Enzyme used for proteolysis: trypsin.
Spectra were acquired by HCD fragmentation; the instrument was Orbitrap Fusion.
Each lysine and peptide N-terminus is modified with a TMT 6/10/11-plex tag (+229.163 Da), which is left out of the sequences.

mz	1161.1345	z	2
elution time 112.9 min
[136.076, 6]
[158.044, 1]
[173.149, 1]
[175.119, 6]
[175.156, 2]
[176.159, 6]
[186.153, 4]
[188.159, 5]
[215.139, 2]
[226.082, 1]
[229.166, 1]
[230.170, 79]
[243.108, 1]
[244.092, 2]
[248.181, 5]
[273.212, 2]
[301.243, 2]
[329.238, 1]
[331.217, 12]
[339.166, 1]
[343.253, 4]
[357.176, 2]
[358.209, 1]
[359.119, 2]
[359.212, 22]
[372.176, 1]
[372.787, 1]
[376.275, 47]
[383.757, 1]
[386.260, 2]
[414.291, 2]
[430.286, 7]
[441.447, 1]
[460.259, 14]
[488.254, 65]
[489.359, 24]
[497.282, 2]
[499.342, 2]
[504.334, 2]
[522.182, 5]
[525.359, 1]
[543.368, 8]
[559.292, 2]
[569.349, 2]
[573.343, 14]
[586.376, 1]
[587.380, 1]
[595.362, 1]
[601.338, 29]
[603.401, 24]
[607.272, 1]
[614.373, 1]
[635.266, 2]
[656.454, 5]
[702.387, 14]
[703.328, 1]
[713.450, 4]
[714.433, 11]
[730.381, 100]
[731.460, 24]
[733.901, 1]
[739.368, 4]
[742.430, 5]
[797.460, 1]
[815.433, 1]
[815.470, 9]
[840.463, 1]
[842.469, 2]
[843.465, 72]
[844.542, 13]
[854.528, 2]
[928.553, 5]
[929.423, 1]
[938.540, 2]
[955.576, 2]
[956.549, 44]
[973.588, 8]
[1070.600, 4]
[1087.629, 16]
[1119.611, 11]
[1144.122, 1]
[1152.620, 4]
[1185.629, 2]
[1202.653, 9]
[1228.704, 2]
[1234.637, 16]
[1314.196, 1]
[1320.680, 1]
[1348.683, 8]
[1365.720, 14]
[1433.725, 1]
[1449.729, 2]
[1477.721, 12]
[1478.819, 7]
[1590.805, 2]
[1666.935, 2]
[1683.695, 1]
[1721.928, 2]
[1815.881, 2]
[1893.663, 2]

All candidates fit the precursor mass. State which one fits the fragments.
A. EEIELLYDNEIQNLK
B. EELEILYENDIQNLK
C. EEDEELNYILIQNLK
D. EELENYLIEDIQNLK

A fits best. b and y ions matched in the spectrum: 20 for A, 17 for B, 9 for C and 11 for D.

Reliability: high, 99%
Identified fragments: {"136.076": "immonium Y", "226.082": "int(NE-H2O)", "230.170": "cleaved tag", "243.108": "int(QN)", "244.092": "int(NE)", "331.217": "a1", "339.166": "int(NEI-H2O)", "357.176": "int(NEI)", "359.119": "int(DNE)", "359.212": "b1", "372.176": "int(EIE)", "376.275": "y1", "460.259": "a2", "488.254": "b2", "489.359": "y2", "522.182": "int(YDNE)", "573.343": "a3", "586.376": "y3-NH3", "601.338": "b3", "603.401": "y3", "702.387": "a4", "713.450": "y4-H2O", "714.433": "y4-NH3", "730.381": "b4", "731.460": "y4", "815.470": "a5", "843.465": "b5", "844.542": "y5", "928.553": "a6", "938.540": "b6-H2O", "955.576": "y6-H2O", "956.549": "b6", "973.588": "y6", "1070.600": "y7-NH3", "1087.629": "y7", "1119.611": "b7", "1152.620": "precursor-NH3^2", "1185.629": "y8-NH3", "1202.653": "y8", "1234.637": "b8", "1320.680": "a9", "1348.683": "b9", "1365.720": "y9", "1449.729": "a10", "1477.721": "b10", "1590.805": "b11", "1815.881": "b13-NH3"}